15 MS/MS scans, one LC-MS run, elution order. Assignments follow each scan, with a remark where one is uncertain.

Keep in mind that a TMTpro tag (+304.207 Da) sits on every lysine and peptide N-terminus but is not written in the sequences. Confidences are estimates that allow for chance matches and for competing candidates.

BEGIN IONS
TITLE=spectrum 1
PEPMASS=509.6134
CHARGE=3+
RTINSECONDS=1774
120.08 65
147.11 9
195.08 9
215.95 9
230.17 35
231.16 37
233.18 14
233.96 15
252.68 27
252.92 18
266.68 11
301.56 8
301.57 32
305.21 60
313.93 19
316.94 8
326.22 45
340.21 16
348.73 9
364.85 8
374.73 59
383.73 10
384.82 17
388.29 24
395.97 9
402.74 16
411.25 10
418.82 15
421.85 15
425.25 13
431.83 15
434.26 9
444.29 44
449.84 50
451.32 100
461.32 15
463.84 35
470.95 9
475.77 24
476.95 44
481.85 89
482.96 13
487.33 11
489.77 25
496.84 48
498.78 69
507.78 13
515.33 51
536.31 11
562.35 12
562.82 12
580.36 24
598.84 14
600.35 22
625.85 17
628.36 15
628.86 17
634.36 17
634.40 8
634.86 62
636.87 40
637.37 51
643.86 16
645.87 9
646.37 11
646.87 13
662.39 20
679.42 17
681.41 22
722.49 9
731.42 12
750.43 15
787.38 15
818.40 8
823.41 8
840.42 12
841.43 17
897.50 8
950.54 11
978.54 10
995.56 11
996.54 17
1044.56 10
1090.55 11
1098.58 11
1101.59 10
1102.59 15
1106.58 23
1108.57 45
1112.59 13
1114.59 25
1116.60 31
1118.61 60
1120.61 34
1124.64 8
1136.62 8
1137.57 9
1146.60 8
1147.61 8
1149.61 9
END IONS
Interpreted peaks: 451.32 -> y1 +K, 580.36 -> y2 +E, 681.41 -> y3 +T, 461.32 -> b1 +R, 231.16 -> b1 2+, 266.68 -> b2 2+ +A, 679.42 -> b3 +F, 340.21 -> b3 2+, 562.35 -> y2-H2O, 750.43 -> y4-H3PO4, 897.50 -> y5-H3PO4, 515.33 -> b2-NH3, 662.39 -> b3-NH3, 374.73 -> b4-H3PO4 2+, 425.25 -> b5-H3PO4 2+, 978.54 -> b6-H3PO4, 489.77 -> b6-H3PO4 2+, 476.95 -> p-H3PO4 3+, 120.08 -> F immonium, 305.21 -> whole tag
Top candidate: RAFS(+79.97)TEK
Conf.: 98%
Molecular formula: C52[13C]14H110N13[15N]4O21P
Theoretical neutral mass: 1525.8151 Da
Share of listed intensity explained: 28%
Order not shown by the fragments: none

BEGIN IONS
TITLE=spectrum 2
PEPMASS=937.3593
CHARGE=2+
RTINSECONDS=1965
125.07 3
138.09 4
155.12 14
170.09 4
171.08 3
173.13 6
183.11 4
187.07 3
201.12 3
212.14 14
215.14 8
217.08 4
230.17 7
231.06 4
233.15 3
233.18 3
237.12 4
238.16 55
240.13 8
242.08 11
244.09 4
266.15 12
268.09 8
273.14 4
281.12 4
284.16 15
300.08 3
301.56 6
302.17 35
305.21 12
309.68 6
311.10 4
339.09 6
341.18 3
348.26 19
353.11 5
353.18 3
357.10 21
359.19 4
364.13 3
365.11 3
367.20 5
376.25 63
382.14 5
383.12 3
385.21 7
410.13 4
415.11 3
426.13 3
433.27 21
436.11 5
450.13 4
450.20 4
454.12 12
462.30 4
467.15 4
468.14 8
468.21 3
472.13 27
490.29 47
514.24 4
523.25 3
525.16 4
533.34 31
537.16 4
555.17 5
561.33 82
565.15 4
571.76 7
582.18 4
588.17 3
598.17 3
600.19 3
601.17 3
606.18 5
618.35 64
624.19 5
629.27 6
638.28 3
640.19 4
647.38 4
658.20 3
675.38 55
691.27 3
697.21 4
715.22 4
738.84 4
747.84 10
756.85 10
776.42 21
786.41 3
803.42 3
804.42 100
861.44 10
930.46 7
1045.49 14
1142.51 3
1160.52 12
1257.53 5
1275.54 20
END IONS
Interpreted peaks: 233.15 -> y2 +LT, 376.25 -> b1 +A, 433.27 -> b2 +G, 490.29 -> b3 +G, 561.33 -> b4 +A, 618.35 -> b5 +G, 675.38 -> b6 +G, 804.42 -> b7 +E, 861.44 -> b8 +G, 215.14 -> y2-H2O, 302.17 -> y3-H3PO4, 382.14 -> y3-H2O, 786.41 -> b7-H2O, 930.46 -> b9-H3PO4, 1045.49 -> b10-H3PO4, 1160.52 -> b11-H3PO4, 1275.54 -> b12-H3PO4, 348.26 -> a1, 462.30 -> a3, 533.34 -> a4, 647.38 -> a6, 776.42 -> a7, 187.07 -> GE internal, 217.08 -> DT internal, 231.06 -> DD internal, 244.09 -> GGE internal, 305.21 -> whole tag
Top candidate: AGGAGGEGS(+79.97)DDDTS(+79.97)LT
Conf.: 60%
Competing matches: AGGAGGEGS(+79.97)DDDTSLT(+79.97), probability 30%; AGGAGGEGS(+79.97)DDDT(+79.97)SLT, probability 10%

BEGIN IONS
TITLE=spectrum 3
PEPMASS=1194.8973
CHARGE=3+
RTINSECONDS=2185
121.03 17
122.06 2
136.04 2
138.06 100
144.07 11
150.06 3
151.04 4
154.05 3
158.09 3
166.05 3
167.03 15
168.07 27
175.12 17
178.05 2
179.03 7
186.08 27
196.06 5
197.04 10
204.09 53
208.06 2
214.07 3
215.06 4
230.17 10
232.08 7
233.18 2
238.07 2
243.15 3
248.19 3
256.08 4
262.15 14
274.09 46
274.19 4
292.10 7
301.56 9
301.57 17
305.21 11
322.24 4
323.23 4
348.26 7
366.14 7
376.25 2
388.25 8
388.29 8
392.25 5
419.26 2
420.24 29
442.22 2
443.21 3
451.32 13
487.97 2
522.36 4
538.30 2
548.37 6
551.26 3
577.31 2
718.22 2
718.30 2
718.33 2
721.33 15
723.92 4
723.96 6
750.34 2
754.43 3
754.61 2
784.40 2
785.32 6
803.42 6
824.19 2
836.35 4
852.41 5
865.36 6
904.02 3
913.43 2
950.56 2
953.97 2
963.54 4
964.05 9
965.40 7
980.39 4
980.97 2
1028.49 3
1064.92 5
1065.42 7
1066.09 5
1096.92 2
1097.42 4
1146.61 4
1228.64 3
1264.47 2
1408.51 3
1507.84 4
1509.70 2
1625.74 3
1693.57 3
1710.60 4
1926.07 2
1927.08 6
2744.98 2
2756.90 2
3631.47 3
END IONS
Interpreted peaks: no ion series assigned
Top candidate: no reliable match

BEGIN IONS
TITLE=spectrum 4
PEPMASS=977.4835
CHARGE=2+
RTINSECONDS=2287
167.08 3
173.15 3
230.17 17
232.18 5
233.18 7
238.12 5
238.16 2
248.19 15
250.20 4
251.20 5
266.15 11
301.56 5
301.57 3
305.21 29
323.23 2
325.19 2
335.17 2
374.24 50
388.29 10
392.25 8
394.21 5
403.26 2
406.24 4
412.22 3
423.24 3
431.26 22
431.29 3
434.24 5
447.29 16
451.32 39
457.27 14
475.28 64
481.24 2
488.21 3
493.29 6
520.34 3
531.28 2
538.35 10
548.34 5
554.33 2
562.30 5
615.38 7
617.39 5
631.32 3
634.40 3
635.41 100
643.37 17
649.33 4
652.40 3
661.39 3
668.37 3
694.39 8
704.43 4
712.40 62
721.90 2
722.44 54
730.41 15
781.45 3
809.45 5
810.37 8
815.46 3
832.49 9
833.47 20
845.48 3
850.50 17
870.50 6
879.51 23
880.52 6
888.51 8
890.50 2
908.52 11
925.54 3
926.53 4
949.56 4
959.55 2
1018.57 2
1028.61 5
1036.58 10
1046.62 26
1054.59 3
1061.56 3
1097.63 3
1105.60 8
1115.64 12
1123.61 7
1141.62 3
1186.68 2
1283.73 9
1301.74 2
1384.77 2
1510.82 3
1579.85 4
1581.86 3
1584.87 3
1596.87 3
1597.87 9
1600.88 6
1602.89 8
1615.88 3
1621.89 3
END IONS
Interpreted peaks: 451.32 -> y1 +K, 538.35 -> y2 +S, 635.41 -> y3 +P, 722.44 -> y4 +S, 850.50 -> y5 +Q, 949.56 -> y6 +V, 475.28 -> y6 2+, 1046.62 -> y7 +P, 392.25 -> b1 +S, 520.34 -> y2-H2O, 617.39 -> y3-H2O, 704.43 -> y4-H2O, 832.49 -> y5-H2O, 833.47 -> y5-NH3, 1028.61 -> y7-H2O, 1115.64 -> y8-H3PO4, 1186.68 -> y9-H3PO4, 1283.73 -> y10-H3PO4, 643.37 -> b4-H3PO4, 810.37 -> b5-H3PO4, 325.19 -> PVQ internal, 412.22 -> PVQS internal, 305.21 -> whole tag
Top candidate: ST(+79.97)PAS(+79.97)PVQSPSK
Conf.: 60%
Competing matches: S(+79.97)TPAS(+79.97)PVQSPSK, probability 40%

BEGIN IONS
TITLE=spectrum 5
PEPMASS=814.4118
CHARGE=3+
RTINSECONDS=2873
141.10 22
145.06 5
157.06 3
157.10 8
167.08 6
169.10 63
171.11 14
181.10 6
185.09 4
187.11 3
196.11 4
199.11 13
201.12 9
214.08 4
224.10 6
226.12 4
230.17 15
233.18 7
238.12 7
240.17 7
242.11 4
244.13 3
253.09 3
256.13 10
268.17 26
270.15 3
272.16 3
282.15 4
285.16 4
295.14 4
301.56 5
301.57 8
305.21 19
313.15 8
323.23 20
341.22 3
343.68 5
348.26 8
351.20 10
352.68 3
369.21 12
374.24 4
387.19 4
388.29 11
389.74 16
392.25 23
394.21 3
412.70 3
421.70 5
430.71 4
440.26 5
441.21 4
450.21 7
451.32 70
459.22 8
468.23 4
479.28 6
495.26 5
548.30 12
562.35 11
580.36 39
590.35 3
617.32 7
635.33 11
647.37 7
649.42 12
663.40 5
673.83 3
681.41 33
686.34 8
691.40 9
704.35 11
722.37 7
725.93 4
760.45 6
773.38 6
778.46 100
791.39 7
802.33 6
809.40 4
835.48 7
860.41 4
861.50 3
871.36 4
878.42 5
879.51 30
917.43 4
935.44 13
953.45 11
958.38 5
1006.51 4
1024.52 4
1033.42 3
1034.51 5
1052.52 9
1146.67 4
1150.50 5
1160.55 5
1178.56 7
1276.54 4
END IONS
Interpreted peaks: 451.32 -> y1 +K, 580.36 -> y2 +E, 681.41 -> y3 +T, 778.46 -> y4 +P, 389.74 -> y4 2+, 879.51 -> y5 +T, 440.26 -> y5 2+, 1146.67 -> y8 +PAV, 392.25 -> b1 +S, 479.28 -> b2 +S, 1150.50 -> b9, 562.35 -> y2-H2O, 663.40 -> y3-H2O, 760.45 -> y4-H2O, 861.50 -> y5-H2O, 548.30 -> b3-H3PO4, 635.33 -> b4-H3PO4, 722.37 -> b5-H3PO4, 802.33 -> b5-H2O, 809.40 -> b6-H3PO4, 953.45 -> b8-H3PO4, 1033.42 -> b8-H2O, 1052.52 -> b9-H3PO4, 1276.54 -> b11-H2O, 141.10 -> PA-CO internal, 145.06 -> SG internal, 157.10 -> GV internal, 167.08 -> SP-H2O internal, 169.10 -> PA internal, 171.11 -> AV internal, 181.10 -> TP-H2O internal, 185.09 -> SP internal, 199.11 -> TP internal, 201.12 -> VT internal, 224.10 -> GSP-H2O internal, 226.12 -> SGV-H2O internal, 238.12 -> SPA-H2O internal, 242.11 -> GSP internal, 244.13 -> SGV internal, 256.13 -> SPA internal, 268.17 -> PAV internal, 272.16 -> AVT internal, 313.15 -> GSPA internal, 369.21 -> PAVT internal, 305.21 -> whole tag
Top candidate: SSS(+79.97)SSSSGVGSPAVTPTEK via the M+1 peak
Conf.: 90%
Molecular formula: C86[13C]14H169N22[15N]4O41P
Theoretical neutral mass: 2439.2027 Da
Share of listed intensity explained: 67%
Order not shown by the fragments: S3-V9, G10-S11, P12-V14

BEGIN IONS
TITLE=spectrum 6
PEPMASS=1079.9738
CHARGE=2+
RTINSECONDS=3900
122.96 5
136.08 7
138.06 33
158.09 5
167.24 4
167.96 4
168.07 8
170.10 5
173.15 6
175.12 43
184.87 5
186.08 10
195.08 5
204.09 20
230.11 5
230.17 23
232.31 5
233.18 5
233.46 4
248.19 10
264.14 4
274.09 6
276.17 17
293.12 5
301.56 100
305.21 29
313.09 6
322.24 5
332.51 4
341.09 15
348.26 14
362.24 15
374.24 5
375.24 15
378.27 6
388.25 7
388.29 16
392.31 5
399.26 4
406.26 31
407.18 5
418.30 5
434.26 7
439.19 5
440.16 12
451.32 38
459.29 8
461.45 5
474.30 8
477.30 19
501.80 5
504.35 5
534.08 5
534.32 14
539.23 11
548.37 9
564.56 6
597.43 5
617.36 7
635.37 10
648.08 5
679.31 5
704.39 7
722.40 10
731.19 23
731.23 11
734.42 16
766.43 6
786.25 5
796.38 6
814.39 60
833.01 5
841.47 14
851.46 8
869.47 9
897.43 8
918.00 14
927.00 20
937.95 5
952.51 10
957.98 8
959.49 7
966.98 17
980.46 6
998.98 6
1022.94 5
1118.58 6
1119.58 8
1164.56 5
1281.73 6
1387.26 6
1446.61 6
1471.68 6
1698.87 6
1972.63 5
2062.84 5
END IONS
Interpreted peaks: no ion series assigned
Top candidate: not identified

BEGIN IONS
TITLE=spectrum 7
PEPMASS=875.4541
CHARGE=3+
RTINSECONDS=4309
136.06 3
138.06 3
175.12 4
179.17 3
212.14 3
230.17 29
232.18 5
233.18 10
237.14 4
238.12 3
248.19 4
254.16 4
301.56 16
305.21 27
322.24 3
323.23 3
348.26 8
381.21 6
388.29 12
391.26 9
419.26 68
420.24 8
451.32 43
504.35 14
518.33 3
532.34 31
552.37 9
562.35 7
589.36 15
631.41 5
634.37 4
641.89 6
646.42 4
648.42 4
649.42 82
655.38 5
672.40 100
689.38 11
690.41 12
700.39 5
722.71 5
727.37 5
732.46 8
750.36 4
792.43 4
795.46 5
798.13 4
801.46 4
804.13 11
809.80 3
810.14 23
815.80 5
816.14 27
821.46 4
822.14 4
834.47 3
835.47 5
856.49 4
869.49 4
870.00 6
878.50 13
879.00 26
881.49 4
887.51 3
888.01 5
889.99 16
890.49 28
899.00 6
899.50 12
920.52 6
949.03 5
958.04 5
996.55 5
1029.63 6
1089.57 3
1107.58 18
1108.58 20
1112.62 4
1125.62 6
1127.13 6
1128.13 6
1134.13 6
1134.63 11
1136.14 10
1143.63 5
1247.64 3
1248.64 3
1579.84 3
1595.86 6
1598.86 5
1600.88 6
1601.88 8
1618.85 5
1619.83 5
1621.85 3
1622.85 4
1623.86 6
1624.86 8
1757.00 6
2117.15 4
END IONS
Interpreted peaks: no ion series assigned
Top candidate: no reliable match

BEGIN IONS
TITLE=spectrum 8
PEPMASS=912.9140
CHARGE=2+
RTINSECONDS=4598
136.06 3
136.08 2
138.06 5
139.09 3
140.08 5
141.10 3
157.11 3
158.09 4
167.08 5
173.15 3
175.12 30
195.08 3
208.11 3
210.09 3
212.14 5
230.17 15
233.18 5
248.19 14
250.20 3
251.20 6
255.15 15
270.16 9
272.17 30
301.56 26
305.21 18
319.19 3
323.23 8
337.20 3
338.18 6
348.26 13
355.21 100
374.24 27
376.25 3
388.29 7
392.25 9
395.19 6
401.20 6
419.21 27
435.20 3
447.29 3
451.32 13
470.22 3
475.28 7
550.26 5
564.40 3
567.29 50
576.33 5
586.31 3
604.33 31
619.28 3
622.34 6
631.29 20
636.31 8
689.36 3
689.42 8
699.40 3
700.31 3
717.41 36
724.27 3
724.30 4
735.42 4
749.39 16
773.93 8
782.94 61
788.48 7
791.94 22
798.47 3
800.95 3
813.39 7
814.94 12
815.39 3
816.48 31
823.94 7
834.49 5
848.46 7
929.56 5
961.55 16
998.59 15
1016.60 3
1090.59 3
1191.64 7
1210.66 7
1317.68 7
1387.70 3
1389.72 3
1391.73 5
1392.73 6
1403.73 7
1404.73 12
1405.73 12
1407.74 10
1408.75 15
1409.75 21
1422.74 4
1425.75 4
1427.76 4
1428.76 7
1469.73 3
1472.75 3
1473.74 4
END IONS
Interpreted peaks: 175.12 -> y1 +R, 272.17 -> y2 +P, 419.21 -> y3 +M(+15.99), 631.29 -> y5 +PD, 392.25 -> b1 +S, 815.39 -> b4 +T(+79.97)EL, 157.11 -> y1-H2O, 158.09 -> y1-NH3, 255.15 -> y2-NH3, 355.21 -> y3-CH4SO, 401.20 -> y3-H2O, 567.29 -> y5-CH4SO, 700.31 -> y6-H3PO4, 813.39 -> y7-H3PO4, 475.28 -> b2-H3PO4, 604.33 -> b3-H3PO4, 717.41 -> b4-H3PO4, 816.48 -> b5-H3PO4, 929.56 -> b6-H3PO4, 305.21 -> whole tag
Top candidate: ST(+79.97)ELVLS(+79.97)PDM(+15.99)PR
Conf.: 90%
Competing matches: S(+79.97)TELVLS(+79.97)PDM(+15.99)PR, probability 10%
Molecular formula: C65[13C]7H124N16[15N]2O30P2S
Theoretical neutral mass: 1823.8102 Da
Share of listed intensity explained: 42%
Order not shown by the fragments: T2-L4, V5-S7, P8-D9

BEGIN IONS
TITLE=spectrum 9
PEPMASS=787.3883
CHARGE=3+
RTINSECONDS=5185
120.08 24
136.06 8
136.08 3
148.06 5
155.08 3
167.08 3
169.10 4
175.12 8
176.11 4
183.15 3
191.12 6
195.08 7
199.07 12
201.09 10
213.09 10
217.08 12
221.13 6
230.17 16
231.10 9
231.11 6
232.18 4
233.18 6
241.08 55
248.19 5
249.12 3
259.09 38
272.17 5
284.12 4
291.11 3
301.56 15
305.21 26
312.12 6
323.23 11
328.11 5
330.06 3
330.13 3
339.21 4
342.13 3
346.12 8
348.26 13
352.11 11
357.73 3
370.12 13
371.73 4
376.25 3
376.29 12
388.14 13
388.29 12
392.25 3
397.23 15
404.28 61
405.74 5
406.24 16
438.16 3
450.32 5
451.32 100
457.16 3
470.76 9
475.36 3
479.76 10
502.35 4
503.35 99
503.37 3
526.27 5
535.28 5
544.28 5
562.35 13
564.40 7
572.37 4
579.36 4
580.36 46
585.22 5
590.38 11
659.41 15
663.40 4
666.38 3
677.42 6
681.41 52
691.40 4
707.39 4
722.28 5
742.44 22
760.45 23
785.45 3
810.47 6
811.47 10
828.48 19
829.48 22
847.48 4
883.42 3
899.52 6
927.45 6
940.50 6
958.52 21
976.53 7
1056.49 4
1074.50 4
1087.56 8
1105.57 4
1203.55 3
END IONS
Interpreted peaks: 451.32 -> y1 +K, 580.36 -> y2 +E, 681.41 -> y3 +T, 828.48 -> y4 +F, 899.52 -> y5 +A, 404.28 -> b1 +V, 503.35 -> b2 +V, 590.38 -> b3 +S, 677.42 -> b4 +S, 1074.50 -> b7 +T(+79.97)SE, 1203.55 -> b8 +E, 562.35 -> y2-H2O, 663.40 -> y3-H2O, 810.47 -> y4-H2O, 405.74 -> y4-H2O 2+, 572.37 -> b3-H2O, 659.41 -> b4-H2O, 760.45 -> b5-H3PO4, 847.48 -> b6-H3PO4, 927.45 -> b6-H2O, 976.53 -> b7-H3PO4, 1056.49 -> b7-H2O, 1105.57 -> b8-H3PO4, 376.29 -> a1, 475.36 -> a2, 199.07 -> SE-H2O internal, 201.09 -> EA internal, 213.09 -> TE-H2O internal, 217.08 -> SE internal, 221.13 -> FT-CO internal, 231.10 -> TE internal, 231.11 -> FT-H2O internal, 241.08 -> EE-H2O internal, 249.12 -> FT internal, 259.09 -> EE internal, 312.12 -> EEA-H2O internal, 328.11 -> SEE-H2O internal, 330.13 -> EEA internal, 346.12 -> SEE internal, 370.12 -> EEE-H2O internal, 388.14 -> EEE internal, 120.08 -> F immonium, 305.21 -> whole tag
Top candidate: VVSST(+79.97)SEEEEAFTEK
Conf.: 75%
Competing matches: VVSSTS(+79.97)EEEEAFTEK, probability 20%

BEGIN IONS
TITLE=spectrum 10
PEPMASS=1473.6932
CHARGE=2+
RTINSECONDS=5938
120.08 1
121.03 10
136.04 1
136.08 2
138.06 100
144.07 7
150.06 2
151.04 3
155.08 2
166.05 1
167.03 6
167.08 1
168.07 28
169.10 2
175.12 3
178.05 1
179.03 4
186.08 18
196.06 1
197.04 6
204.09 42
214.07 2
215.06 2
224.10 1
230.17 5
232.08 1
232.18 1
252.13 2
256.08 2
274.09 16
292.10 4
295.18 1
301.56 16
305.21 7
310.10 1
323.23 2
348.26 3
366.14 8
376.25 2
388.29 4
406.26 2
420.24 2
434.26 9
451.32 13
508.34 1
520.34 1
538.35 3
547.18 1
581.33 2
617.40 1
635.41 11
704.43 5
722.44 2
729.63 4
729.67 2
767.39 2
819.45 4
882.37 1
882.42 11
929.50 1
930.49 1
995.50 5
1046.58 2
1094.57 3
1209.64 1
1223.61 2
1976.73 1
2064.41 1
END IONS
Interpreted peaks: 451.32 -> y1 +K, 538.35 -> y2 +S, 635.41 -> y3 +P, 434.26 -> b1 +E, 581.33 -> b2 +F, 767.39 -> b4 +GE, 882.42 -> b5 +D, 995.50 -> b6 +L, 1094.57 -> b7 +V, 1223.61 -> b8 +E, 520.34 -> y2-H2O, 617.40 -> y3-H2O, 704.43 -> y4-H3PO4, 819.45 -> y5-H3PO4, 1046.58 -> y7-H3PO4, 1209.64 -> y8-H3PO4, 406.26 -> a1, 120.08 -> F immonium, 136.08 -> Y immonium, 305.21 -> whole tag
Top candidate: EFGEDLVEQNSSYVQDS(+79.97)PSK
Conf.: 90%
Molecular formula: C112[13C]14H195N26[15N]4O48P
Theoretical neutral mass: 2945.3829 Da
Share of listed intensity explained: 21%
Order not shown by the fragments: G3-E4, Q9-S17

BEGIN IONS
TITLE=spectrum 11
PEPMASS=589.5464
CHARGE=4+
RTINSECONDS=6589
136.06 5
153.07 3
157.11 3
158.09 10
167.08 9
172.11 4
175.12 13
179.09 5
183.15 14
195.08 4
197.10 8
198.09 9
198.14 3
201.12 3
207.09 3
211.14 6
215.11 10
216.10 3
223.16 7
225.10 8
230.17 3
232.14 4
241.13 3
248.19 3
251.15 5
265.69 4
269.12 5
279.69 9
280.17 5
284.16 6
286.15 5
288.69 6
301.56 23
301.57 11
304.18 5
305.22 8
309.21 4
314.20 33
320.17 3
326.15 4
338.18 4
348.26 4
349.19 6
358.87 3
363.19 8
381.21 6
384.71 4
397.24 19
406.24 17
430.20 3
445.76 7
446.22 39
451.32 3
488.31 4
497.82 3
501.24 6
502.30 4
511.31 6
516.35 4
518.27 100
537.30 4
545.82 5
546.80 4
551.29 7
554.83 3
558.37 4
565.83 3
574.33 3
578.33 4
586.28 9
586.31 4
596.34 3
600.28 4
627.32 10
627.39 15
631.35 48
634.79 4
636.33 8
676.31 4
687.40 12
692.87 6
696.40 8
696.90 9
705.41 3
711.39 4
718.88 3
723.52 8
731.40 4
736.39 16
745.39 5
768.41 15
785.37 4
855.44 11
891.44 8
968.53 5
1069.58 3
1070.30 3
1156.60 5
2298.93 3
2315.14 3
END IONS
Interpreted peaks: no ion series assigned
Top candidate: unknown

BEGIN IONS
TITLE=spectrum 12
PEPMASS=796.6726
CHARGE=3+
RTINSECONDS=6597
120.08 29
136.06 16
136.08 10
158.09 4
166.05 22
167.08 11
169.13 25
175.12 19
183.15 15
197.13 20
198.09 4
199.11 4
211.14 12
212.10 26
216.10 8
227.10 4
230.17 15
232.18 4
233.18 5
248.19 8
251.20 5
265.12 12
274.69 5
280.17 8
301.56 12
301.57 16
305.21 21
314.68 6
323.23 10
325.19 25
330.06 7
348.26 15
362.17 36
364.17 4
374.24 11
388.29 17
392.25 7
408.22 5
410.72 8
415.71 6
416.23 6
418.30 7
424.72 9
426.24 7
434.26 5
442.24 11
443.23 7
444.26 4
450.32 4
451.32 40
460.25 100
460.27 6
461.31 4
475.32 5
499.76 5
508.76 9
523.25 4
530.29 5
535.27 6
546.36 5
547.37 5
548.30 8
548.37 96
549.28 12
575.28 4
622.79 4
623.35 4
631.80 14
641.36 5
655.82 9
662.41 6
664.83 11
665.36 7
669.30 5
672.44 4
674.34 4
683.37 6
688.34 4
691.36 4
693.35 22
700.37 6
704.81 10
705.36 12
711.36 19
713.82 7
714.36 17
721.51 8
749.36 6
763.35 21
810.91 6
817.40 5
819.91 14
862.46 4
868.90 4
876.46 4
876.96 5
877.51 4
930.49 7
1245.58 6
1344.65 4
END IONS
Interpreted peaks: 175.12 -> y1 +R, 460.25 -> y4 +PTS, 575.28 -> y5 +D, 817.40 -> y7 +LE, 930.49 -> y8 +L, 392.25 -> b1 +S, 158.09 -> y1-NH3, 442.24 -> y4-H2O, 443.23 -> y4-NH3, 1245.58 -> y11-H3PO4, 1344.65 -> y12-H3PO4, 548.30 -> b3-H3PO4, 711.36 -> b4-H3PO4, 424.72 -> b5-H3PO4 2+, 136.08 -> Y immonium, 305.21 -> whole tag
Top candidate: SSS(+79.97)YHVS(+79.97)MDLLEDPTSR
Conf.: 55%
Competing matches: SS(+79.97)SYHVS(+79.97)MDLLEDPTSR, probability 30%

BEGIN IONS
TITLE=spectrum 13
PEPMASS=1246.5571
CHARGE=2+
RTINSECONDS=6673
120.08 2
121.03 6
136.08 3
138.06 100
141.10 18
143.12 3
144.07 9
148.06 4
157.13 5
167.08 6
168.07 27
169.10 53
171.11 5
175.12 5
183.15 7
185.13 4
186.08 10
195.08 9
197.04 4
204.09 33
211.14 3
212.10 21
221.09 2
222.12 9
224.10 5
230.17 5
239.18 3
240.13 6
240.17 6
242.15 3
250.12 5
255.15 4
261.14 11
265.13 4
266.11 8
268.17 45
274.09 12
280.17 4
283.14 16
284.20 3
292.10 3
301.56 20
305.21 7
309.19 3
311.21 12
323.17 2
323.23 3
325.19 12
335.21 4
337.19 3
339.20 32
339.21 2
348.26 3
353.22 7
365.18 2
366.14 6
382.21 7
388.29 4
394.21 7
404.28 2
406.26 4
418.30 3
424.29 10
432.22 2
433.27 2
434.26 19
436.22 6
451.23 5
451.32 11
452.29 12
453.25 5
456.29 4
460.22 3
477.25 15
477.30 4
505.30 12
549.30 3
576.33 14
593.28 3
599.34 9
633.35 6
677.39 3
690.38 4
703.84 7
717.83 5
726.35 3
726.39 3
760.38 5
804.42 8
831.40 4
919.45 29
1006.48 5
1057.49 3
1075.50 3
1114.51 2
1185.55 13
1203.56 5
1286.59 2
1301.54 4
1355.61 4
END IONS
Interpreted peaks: 148.06 -> y1 +E, 261.14 -> y2 +L, 599.34 -> y6, 434.26 -> b1 +E, 505.30 -> b2 +A, 576.33 -> b3 +A, 633.35 -> b4 +G, 690.38 -> b5 +G, 804.42 -> b6 +N, 919.45 -> b7 +D, 1006.48 -> b8 +S, 1301.54 -> b11 +S(+79.97)GA, 1075.50 -> b9-H3PO4, 1203.56 -> b11-H3PO4, 406.26 -> a1, 477.30 -> a2, 305.21 -> whole tag
Top candidate: EAAGGNDSS(+79.97)GATS(+79.97)PINPAVALE
Conf.: 85%
Competing matches: EAAGGNDS(+79.97)SGATS(+79.97)PINPAVALE, probability 5%
Molecular formula: C91[13C]7H161N25[15N]2O44P2
Theoretical neutral mass: 2491.0842 Da
Share of listed intensity explained: 16%
Order not shown by the fragments: S9-A11, T12-N16, P17-A20

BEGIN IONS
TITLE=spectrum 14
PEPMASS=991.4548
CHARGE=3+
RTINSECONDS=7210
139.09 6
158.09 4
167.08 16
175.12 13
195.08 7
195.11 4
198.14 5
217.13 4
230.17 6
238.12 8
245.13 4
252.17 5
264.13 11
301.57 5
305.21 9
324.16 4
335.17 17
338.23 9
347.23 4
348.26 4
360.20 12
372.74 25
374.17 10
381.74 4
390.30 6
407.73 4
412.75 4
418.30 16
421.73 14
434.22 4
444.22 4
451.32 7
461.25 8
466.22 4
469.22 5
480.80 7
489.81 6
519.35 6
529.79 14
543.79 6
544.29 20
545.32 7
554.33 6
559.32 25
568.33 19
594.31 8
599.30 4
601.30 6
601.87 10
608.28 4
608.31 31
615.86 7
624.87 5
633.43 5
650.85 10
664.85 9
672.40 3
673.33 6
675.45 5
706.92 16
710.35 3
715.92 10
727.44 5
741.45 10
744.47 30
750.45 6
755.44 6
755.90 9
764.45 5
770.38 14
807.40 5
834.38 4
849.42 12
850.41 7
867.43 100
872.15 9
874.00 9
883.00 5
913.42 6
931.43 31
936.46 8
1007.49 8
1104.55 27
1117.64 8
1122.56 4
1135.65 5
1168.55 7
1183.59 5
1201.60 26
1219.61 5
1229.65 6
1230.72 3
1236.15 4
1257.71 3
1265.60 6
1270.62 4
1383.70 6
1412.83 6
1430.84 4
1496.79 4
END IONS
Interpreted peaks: no ion series assigned
Top candidate: none found

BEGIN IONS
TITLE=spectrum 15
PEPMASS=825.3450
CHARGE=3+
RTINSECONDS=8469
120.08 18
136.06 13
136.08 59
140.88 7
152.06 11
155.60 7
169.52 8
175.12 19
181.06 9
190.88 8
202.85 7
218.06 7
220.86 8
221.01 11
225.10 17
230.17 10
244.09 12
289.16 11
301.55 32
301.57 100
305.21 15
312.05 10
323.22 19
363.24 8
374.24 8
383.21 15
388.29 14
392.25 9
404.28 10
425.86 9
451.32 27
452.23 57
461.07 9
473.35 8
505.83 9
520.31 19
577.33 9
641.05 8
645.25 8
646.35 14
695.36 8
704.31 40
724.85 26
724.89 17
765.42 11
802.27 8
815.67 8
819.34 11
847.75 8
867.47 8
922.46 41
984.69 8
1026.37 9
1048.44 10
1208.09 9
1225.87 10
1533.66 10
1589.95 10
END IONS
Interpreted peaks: 175.12 -> y1 +R, 289.16 -> y3 +GG, 452.23 -> y4 +Y, 704.31 -> y6 +HD, 819.34 -> y7 +D, 1048.44 -> y9 +TQ, 392.25 -> b1 +S, 520.31 -> b2 +Q, 577.33 -> b3 +G, 646.35 -> b4-H3PO4, 922.46 -> b6-H3PO4, 120.08 -> F immonium, 136.08 -> Y immonium, 305.21 -> whole tag
Top candidate: SQGS(+79.97)FEYQDTQDHDYGGR
Conf.: 98%
Molecular formula: C95[13C]7H146N27[15N]2O41P
Theoretical neutral mass: 2473.0144 Da
Share of listed intensity explained: 36%
Order not shown by the fragments: S4-D9, T10-Q11, H13-D14

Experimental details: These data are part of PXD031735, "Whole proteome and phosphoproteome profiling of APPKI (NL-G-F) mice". Organism of origin: Mus musculus. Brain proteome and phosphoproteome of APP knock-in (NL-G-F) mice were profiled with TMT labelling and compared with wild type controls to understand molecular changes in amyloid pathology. Brains lysed, digested, labeled with 16 TMT tags and pooled; basic pH RP fractionation, 95% phosphopeptide enrichment and 5% whole proteome; nano-LC 2.5 h (proteome) or 4 h (phospho) gradient on Q Exactive HF. Proteolytic enzyme: trypsin. Instrument: Q Exactive HF, HCD.